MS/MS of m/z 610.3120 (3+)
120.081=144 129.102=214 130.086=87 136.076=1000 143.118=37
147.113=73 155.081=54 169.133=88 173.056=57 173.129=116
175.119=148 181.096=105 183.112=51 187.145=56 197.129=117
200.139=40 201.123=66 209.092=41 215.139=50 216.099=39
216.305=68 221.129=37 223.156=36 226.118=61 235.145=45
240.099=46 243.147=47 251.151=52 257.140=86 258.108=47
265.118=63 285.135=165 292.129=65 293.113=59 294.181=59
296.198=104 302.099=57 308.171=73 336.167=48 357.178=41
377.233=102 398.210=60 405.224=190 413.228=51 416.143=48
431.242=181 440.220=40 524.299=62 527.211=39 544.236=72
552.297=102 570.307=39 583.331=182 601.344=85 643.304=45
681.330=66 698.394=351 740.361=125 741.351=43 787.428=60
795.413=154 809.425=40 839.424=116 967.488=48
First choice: DGENKPVVYEPGIHFK
Confidence: very high
Modified residues: none; Precursor mass error: -0.8 ppm; Explained intensity: 66%; Bond coverage: 12 of 15; Protein's organism: Proteus mirabilis; Order taken from the database: D1-G2, P6-V7, Y9-E10
Peaks accounted for:
120.081	Imm-F
129.102	y1-H2O
130.086	y1-NH3
136.076	Imm-Y
147.113	y1
155.081	int. PG
169.133	int. PV-CO
173.056	b2
197.129	int. PV
223.156	int. IH-CO
243.147	int. NK
251.151	int. IH
257.140	int. HF-CO
265.118	int. YE-CO
285.135	int. HF
293.113	int. YE
294.181	y2
296.198	int. PVV
302.099	b3
308.171	int. GIH
405.224	y7-H2O^2+
413.228	y3-H2O
416.143	b4
431.242	y3
527.211	b5-NH3
544.236	b5
552.297	int. PGIHF
601.344	y5
643.304	b12^2+
698.394	y6
740.361	b7
809.425	y7-H2O
839.424	b8

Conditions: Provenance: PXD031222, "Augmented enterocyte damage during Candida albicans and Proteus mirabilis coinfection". The study covers Candida albicans and Proteus mirabilis HI4320. Experimental condition: strain: HI4320; medium: KBM cell culture medium; treatment: none (unconditioned medium); time: 5 h. The proteins had been digested by trypsin. Measured on Q Exactive HF.